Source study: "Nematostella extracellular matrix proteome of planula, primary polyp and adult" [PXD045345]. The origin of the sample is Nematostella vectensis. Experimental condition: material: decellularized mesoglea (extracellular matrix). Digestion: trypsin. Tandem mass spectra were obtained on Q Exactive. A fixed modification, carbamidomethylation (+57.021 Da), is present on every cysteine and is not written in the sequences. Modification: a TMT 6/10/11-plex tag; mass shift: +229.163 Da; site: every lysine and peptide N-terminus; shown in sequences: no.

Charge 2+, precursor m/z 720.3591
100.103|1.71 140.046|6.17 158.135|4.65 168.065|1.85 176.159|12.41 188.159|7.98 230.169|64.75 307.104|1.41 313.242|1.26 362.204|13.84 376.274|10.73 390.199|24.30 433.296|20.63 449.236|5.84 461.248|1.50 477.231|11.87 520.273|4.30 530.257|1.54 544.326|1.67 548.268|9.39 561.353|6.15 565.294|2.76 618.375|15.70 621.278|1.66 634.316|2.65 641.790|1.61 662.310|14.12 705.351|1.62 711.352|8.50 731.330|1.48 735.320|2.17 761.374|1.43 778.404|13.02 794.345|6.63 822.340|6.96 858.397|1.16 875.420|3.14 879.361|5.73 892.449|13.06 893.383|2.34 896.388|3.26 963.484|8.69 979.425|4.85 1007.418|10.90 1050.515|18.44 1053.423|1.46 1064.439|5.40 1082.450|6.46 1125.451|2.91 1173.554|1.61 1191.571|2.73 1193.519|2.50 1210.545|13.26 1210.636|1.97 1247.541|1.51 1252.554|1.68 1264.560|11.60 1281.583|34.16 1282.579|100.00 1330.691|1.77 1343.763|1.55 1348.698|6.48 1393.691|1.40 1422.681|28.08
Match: CSANCGQGK
Confidence: almost certain, 99%
Calculated mass: 1438.7063 Da
Intensity explained: 53%
Backbone bonds with an ion: 8 of 8
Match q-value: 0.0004
Observed mass: 1438.704 Da
Residues the ladder does not order: none
Fragment assignments: 230.169 -> intact tag, 362.204 -> a1, 376.274 -> y1, 390.199 -> b1, 433.296 -> y2, 449.236 -> a2, 477.231 -> b2, 520.273 -> a3, 530.257 -> b3-H2O, 544.326 -> y3-NH3, 548.268 -> b3, 561.353 -> y3, 618.375 -> y4, 634.316 -> a4, 662.310 -> b4, 711.352 -> precursor-H2O²⁺, 761.374 -> y5-NH3, 778.404 -> y5, 794.345 -> a5, 822.340 -> b5, 875.420 -> y6-NH3, 879.361 -> b6, 892.449 -> y6, 963.484 -> y7, 979.425 -> a7, 1007.418 -> b7, 1050.515 -> y8, 1064.439 -> b8